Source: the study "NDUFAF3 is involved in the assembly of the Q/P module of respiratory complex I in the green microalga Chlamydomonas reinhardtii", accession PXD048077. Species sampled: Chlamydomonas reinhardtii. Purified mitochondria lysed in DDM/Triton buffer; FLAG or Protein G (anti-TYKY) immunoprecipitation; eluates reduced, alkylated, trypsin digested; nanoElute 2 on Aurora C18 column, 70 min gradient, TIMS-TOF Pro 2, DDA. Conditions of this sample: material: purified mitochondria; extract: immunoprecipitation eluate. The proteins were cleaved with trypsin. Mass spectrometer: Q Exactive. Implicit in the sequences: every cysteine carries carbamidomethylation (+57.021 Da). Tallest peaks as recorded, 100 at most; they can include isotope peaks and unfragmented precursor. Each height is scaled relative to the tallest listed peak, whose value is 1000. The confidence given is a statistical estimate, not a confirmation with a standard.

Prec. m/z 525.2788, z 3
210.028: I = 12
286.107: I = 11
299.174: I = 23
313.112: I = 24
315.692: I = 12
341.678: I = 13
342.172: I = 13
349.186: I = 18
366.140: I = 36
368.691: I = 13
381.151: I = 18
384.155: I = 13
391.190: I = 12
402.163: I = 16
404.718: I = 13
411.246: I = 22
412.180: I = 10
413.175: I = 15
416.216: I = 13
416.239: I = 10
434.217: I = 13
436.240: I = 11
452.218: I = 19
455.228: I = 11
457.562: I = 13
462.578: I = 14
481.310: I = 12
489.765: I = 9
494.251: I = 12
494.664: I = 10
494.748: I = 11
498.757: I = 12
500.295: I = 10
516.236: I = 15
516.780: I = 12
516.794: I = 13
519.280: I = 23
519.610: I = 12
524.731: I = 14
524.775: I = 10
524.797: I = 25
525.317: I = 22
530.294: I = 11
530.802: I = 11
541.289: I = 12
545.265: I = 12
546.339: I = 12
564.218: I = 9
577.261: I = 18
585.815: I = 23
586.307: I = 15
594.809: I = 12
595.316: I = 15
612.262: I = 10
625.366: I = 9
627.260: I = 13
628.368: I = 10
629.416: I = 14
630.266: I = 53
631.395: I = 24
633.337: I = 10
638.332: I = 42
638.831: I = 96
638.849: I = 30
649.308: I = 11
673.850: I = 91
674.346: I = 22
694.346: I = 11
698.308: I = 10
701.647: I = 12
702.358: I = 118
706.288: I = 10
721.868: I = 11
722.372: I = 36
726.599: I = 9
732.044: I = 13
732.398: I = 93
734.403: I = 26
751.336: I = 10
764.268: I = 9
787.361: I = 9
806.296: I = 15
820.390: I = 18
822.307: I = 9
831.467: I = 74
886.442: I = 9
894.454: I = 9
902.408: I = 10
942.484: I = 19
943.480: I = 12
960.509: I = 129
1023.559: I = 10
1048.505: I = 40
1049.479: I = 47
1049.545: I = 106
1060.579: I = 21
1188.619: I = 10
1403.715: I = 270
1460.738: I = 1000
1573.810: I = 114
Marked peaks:
mz,ion
546.339,y4
732.398,y6 +GE
831.467,y7 +V
416.239,y7 2+
960.509,y8 +E
530.294,y9 2+ +V
1188.619,y10 +E
594.809,y10 2+
638.332,y11 2+ +S
673.850,y12 2+ +A
1403.715,y13 +G
702.358,y13 2+
1460.738,y14 +G
299.174,b4
942.484,y8-H2O
585.815,y10-H2O 2+
586.307,y10-NH3 2+
721.868,y14-H2O 2+
722.372,y14-NH3 2+
519.280,precursor-H2O 3+
1573.810,precursor
519.610,precursor-H2O 3+ isotope
595.316,y10 2+ isotope
674.346,y12 2+ isotope
943.480,y8-H2O isotope
Leading candidate: IGGASEVEVGEKKDR (99%)
Modified residues: none | Molecular formula: C65H112N20O25 | Monoisotopic mass: 1572.8107 Da | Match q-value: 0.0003 | Source protein: Mitochondrial chaperonin 60 (cpn60C, I2FKQ9) | Location: 408-422 | Species: Chlamydomonas reinhardtii | Stretches of unproven order: G10-E11, K12-R15